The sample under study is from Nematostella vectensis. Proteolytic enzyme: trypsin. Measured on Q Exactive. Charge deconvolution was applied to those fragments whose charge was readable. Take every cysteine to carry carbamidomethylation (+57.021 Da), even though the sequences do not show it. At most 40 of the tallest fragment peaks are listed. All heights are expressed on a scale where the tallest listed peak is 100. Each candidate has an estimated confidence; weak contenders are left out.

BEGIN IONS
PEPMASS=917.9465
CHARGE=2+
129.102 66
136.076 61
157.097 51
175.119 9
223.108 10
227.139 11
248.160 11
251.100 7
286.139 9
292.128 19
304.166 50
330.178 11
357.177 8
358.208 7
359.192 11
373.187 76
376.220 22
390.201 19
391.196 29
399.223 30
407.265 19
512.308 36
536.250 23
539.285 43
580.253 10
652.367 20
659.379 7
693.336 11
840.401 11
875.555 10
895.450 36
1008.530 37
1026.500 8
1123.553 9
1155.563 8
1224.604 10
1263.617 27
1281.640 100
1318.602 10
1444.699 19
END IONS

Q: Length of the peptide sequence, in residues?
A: 15 residues in total.

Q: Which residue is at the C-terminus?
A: Residue: lysine (K).

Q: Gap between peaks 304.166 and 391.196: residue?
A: With a residue mass of 87.032, serine (S) matches the gap of 87.030.

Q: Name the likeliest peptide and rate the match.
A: [+43.0058]-IFSYGTDINELYQTK (highly likely)

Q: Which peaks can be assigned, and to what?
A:
y2: 248.160
y3: 376.220
y4: 539.285
y5: 652.367
y7: 895.450
y8: 1008.530
y9: 1123.553
y10: 1224.604
y11: 1281.640
y12: 1444.699
b1: 157.097
b2: 304.166
b3: 391.196
y3-H2O: 358.208
y3-NH3: 359.192
y11-H2O: 1263.617
b3-H2O: 373.187
b4-H2O: 536.250
a1: 129.102
int(YQ): 292.128
int(INE): 357.177
imm Y: 136.076